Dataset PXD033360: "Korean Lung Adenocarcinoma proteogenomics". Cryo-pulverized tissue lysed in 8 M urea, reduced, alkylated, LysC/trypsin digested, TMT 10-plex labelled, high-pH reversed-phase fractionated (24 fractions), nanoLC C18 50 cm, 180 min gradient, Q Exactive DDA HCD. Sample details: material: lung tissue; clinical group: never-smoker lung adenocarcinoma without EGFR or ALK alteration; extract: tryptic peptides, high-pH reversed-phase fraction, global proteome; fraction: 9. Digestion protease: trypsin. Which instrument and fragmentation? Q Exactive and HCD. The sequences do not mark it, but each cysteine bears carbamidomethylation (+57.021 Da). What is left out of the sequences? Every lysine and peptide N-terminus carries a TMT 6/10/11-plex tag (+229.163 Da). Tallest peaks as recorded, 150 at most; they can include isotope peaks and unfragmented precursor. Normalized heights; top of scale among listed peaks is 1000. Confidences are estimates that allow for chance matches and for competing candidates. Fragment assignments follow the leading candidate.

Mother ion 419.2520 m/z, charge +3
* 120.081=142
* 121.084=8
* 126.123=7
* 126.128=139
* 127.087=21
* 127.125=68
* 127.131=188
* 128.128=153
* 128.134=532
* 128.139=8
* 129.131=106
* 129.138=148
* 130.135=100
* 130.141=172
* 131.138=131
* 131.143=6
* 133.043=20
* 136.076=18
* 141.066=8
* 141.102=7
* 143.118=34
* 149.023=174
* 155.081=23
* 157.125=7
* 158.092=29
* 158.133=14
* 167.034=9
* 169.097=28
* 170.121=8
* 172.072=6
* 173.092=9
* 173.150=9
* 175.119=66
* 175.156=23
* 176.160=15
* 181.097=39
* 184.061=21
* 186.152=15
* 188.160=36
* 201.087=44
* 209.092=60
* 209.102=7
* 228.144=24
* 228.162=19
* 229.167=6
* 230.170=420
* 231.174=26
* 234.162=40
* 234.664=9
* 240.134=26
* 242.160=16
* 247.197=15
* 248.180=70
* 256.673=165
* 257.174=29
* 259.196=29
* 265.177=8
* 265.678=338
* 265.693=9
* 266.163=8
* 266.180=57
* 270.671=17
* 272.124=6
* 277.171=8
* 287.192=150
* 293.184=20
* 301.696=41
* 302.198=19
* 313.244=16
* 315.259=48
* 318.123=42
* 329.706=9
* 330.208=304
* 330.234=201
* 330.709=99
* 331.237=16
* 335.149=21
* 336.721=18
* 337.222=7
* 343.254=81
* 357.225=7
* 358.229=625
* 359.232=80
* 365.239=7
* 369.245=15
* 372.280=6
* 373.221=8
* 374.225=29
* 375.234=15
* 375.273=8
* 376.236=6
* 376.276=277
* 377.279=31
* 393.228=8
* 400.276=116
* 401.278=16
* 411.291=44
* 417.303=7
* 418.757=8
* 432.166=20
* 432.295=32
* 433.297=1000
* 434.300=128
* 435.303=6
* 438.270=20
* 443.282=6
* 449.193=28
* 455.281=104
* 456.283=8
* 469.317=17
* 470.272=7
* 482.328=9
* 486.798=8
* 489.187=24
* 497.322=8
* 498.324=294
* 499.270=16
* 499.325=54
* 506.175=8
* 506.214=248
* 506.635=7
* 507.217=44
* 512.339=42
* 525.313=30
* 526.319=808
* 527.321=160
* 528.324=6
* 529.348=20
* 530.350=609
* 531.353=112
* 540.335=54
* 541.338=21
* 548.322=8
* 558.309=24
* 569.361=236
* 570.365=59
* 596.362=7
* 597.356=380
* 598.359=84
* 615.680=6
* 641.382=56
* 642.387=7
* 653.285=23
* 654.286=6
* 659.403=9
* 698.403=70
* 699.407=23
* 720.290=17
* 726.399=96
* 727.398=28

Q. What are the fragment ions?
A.
* 376.28 = y1
* 433.30 = y2
* 530.35 = y3
* 265.68 = y3²⁺
* 287.19 = b1
* 358.23 = b2
* 455.28 = b3
* 526.32 = b4
* 597.36 = b5
* 726.40 = b6
* 512.34 = y3-H2O
* 641.38 = y4-H2O
* 259.20 = a1
* 330.23 = a2
* 498.32 = a4
* 569.36 = a5
* 698.40 = a6
* 127.09 = internal PG-CO
* 141.10 = internal AP-CO
* 155.08 = internal PG
* 169.10 = internal AP
* 173.09 = internal AE-CO
* 201.09 = internal AE
* 240.13 = internal APA
* 272.12 = internal AAE
* 230.17 = whole tag
* 126.12 = tag reporter
* 126.13 = tag reporter
* 127.13 = tag reporter
* 127.13 = tag reporter
* 128.13 = tag reporter
* 128.13 = tag reporter
* 128.14 = tag reporter
* 129.13 = tag reporter
* 129.14 = tag reporter
* 130.14 = tag reporter
* 130.14 = tag reporter
* 131.14 = tag reporter
* 131.14 = tag reporter
* 231.17 = whole tag iso1
* 266.18 = y3²⁺ iso1
* 331.24 = a2 iso1
* 359.23 = b2 iso1
* 377.28 = y1 iso1
* 434.30 = y2 iso1
* 435.30 = y2 iso2
* 456.28 = b3 iso1
* 499.33 = a4 iso1
* 527.32 = b4 iso1
* 528.32 = b4 iso2
* 531.35 = y3 iso1
* 570.37 = a5 iso1
* 598.36 = b5 iso1
* 642.39 = y4-H2O iso1
* 699.41 = a6 iso1
* 727.40 = b6 iso1

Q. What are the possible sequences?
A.
- GAPAAEPGK, probability 99%

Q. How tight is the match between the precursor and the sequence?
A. The m/z should be 419.2519 in theory, so the error is +0.3 ppm.